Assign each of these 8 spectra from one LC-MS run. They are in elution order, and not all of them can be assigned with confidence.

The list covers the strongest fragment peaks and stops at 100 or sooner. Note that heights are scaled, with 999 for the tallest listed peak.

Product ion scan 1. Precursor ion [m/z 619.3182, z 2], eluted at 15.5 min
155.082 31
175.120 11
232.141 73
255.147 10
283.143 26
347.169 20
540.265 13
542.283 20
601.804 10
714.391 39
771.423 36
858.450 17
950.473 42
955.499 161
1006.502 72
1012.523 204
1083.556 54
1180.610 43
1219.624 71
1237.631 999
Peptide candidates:
  GPAGPSGPAGK[+14.0157]DGR: strong, 85%
Mods: methylation on K11
Cleavages seen: 9 of 13
Order not shown by the fragments: S6-G7, P8-K11
Peak identities: {"b2": 155.08, "y1": 175.12, "y2": 232.14, "a4": 255.15, "b4": 283.14, "y3": 347.17, "y12²⁺": 542.28, "y7": 714.39, "y9": 858.45, "y10": 955.50, "b12": 1006.50, "y11": 1012.52, "y12": 1083.56, "y13": 1180.61, "prec": 1237.63}

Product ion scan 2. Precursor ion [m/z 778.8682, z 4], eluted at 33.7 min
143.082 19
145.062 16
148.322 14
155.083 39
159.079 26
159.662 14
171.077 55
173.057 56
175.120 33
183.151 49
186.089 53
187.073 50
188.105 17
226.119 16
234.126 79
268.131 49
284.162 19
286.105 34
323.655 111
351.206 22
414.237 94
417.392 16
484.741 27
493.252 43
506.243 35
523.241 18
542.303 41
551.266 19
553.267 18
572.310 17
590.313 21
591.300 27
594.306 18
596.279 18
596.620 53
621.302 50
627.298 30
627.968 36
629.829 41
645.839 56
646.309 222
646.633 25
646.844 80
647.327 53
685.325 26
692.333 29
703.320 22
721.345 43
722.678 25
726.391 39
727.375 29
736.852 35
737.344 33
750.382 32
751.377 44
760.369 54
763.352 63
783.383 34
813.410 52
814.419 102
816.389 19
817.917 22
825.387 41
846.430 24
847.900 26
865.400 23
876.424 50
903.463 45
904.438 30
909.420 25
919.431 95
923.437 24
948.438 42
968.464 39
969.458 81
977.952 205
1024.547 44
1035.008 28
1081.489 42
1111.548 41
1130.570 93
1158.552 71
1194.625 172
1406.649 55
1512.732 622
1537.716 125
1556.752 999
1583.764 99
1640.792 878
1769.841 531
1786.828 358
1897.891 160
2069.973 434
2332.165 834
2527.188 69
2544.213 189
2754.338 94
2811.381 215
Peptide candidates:
  GDEGPIGHQGPIGQEGAP[+15.9949]GRP[+15.9949]GSP[+15.9949]GLP[+15.9949]GMP[+15.9949]GR: weak, 40%
  GDEGPIGHQGPIGQEGAP[+15.9949]GRP[+15.9949]GSP[+15.9949]GLP[+15.9949]GM[+15.9949]PGR: very weak, 15%
  GDEGPIGHQGPIGQEGAP[+15.9949]GRP[+15.9949]GSP[+15.9949]GLPGM[+15.9949]P[+15.9949]GR: very weak, 15%
Peak identities for the first candidate: {"internal P[+15.9949]G-CO": 143.08, "a2": 145.06, "internal GP": 155.08, "internal EG-CO": 159.08, "internal P[+15.9949]G": 171.08, "b2": 173.06, "y1": 175.12, "internal QG": 186.09, "internal EG": 187.07, "internal P[+15.9949]GL": 284.16, "y6²⁺": 323.66, "b11²⁺": 523.24, "y6": 646.31, "b15²⁺": 736.85, "b8": 763.35, "y16-H2O²⁺": 783.38, "y18-H2O²⁺": 876.42, "b29³⁺": 923.44, "b10": 948.44, "y20-NH3²⁺": 969.46, "y20²⁺": 977.95, "y23²⁺": 1111.55, "a12": 1130.57, "b12": 1158.55, "y15": 1512.73, "y16": 1583.76, "y17": 1640.79, "y18": 1769.84, "y19": 1897.89, "y24-H2O": 2332.17, "y26-NH3": 2527.19, "y26": 2544.21, "y28": 2754.34, "y29": 2811.38}

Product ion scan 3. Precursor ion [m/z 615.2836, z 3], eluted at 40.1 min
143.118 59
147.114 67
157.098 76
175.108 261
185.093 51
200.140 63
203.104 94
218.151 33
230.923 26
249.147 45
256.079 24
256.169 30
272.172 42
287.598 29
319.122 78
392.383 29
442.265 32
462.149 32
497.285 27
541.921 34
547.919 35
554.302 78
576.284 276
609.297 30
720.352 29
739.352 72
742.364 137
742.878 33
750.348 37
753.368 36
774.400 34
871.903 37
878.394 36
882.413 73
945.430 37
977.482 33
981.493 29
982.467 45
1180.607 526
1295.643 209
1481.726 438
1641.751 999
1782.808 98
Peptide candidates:
  TTC[+57.0215]WDGKLE[+14.0157]YPTC[+57.0215]AK: moderate, 75%
  TTC[+57.0215]WDGK[+14.0157]LEYPTC[+57.0215]AK: very weak, 10%
Peak identities for the first candidate: {"y1": 147.11, "a2": 175.11, "b2-H2O": 185.09, "y2-H2O": 200.14, "b2": 203.10, "y2": 218.15, "internal GKLE[+14.0157]": 442.27, "internal C[+57.0215]WD": 462.15, "y13³⁺": 547.92, "y5": 576.28, "y6": 739.35, "y14²⁺": 871.90, "y7": 882.41, "b8-NH3": 945.43, "y8-H2O": 977.48, "y10": 1180.61, "y11": 1295.64, "y12": 1481.73, "y13": 1641.75}

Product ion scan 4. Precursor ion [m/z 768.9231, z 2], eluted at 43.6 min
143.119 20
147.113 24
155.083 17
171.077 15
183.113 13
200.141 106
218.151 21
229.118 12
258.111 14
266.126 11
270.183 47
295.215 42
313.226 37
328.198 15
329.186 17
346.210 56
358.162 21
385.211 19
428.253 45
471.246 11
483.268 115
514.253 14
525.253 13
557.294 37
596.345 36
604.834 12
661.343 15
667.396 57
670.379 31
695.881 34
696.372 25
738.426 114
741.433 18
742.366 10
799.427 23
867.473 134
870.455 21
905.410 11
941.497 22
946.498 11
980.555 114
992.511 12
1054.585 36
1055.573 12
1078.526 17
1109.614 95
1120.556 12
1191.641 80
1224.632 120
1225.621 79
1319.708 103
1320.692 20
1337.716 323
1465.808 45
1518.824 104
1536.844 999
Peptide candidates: unidentified

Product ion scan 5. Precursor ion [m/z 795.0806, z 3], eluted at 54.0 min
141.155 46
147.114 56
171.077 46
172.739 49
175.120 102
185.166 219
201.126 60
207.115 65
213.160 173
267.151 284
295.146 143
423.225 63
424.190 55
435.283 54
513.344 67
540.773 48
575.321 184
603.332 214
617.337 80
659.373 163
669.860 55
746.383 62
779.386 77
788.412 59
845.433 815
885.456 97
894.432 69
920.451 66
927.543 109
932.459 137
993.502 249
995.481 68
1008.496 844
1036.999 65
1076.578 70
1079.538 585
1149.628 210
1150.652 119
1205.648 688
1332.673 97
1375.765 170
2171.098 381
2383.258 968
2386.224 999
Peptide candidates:
  VLVTGK[+14.0157]TAE[+14.0157]YDVAYGESHLFR: very weak, 30%
  VLVTGK[+14.0157]TAEYD[+14.0157]VAYGESHLFR: very weak, 5%
Peak identities for the first candidate: {"y1": 175.12, "a2": 185.17, "internal VT": 201.13, "b2": 213.16, "y7²⁺": 423.23, "y3": 435.28, "b11²⁺": 603.33, "y5": 659.37, "y6": 788.41, "y7": 845.43, "b9": 927.54, "y8": 1008.50, "y9": 1079.54, "b11": 1205.65, "b13": 1375.77, "y19": 2171.10, "prec": 2383.26}

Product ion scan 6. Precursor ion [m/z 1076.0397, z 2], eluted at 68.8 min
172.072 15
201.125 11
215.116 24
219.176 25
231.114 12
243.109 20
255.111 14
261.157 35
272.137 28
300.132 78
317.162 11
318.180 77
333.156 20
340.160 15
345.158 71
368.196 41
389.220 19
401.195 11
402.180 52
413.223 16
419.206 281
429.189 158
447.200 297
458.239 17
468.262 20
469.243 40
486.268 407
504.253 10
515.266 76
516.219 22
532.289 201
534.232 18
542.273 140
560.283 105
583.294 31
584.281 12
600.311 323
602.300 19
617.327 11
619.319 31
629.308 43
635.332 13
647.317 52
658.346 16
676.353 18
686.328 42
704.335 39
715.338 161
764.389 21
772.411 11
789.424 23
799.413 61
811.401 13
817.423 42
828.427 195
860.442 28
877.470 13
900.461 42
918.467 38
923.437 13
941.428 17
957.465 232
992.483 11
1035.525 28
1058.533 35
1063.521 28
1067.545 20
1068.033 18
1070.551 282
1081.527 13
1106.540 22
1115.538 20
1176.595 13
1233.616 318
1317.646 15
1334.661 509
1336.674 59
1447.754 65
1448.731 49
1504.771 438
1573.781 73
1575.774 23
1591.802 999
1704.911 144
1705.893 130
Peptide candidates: no confident match

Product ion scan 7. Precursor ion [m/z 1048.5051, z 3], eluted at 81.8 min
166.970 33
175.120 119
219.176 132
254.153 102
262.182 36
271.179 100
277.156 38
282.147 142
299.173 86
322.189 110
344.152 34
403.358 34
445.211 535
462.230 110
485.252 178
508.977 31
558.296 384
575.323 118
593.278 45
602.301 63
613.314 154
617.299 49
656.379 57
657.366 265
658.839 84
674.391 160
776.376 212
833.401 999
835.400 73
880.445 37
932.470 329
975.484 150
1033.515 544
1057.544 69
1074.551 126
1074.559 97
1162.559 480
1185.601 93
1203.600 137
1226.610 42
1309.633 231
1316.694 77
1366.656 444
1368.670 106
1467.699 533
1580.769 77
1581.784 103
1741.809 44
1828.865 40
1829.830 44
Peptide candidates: unknown

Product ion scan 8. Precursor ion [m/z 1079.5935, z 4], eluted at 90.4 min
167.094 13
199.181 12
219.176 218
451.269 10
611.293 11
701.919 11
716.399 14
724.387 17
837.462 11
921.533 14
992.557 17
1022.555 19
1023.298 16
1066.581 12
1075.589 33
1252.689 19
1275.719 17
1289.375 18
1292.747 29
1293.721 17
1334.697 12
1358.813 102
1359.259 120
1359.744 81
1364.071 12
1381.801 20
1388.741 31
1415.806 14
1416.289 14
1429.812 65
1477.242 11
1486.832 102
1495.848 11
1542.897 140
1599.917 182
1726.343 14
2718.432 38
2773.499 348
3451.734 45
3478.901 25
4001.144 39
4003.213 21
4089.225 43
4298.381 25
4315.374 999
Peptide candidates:
  LLSHC[+57.0215]LLVTLAAH[+57.0215]LPAEFTPAVHASLDKFLASVSTVLTSK: very weak, 15%
  LLSHC[+57.0215]LLVTLAAHLPAEFTPAVH[+57.0215]ASLDKFLASVSTVLTSK: very weak, 15%
  LLSHC[+57.0215]LLVTLAAHLPAE[+57.0215]FTPAVHASLDKFLASVSTVLTSK: very weak, 5%
Peak identities for the first candidate: {"a2": 199.18, "b4": 451.27, "b5": 611.29, "b6": 724.39, "b7": 837.46, "y9": 921.53, "y10": 992.56, "b18²⁺": 1022.56, "b12": 1292.75, "b13": 1486.83, "y14": 1495.85, "b14": 1599.92, "y33": 3478.90, "y38": 4089.23, "prec": 4315.37}

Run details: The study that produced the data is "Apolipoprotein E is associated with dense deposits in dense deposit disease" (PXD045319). Source organism: Homo sapiens. Experimental condition: material: laser-microdissected glomeruli (FFPE kidney biopsy); clinical group: dense deposit disease. The protease used was trypsin.